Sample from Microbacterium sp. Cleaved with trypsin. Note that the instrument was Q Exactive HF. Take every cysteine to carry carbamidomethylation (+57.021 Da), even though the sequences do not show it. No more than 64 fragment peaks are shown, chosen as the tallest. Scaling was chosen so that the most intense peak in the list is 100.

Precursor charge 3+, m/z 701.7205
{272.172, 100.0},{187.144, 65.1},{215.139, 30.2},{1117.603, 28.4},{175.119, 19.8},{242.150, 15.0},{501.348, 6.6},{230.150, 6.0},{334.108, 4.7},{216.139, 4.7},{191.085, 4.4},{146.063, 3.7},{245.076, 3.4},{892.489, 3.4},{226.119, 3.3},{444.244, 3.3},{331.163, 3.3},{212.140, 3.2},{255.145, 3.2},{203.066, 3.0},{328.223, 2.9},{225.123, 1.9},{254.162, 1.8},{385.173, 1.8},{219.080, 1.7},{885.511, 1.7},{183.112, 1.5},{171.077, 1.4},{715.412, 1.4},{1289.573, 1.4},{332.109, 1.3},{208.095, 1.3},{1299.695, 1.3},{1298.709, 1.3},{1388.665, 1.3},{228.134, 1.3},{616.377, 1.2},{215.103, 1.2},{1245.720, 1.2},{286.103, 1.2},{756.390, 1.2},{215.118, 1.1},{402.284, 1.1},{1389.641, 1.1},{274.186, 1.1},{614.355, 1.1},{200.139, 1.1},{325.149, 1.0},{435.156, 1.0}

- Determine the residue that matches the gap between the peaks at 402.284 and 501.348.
  Peak-to-peak difference 99.064; matches valine (V), residue mass 99.068.

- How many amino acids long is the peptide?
  A total of 18 residues.

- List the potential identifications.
  #1 TILQVDSTKPQFEDVKVR - very strong, 99%

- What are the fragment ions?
  175.119  y1
274.186  y2
402.284  y3
501.348  y4
616.377  y5
892.489  y7
1117.603  y9
215.139  b2
328.223  b3
187.144  a2
200.139  int QV-CO
203.066  int DS
212.140  int TK-H2O
215.103  int VD
226.119  int PQ
228.134  int QV
230.150  int TK
242.150  int LQ
245.076  int ED

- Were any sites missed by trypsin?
  Number missed: 1, directly after K16.

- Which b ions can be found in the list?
  b2 and b3.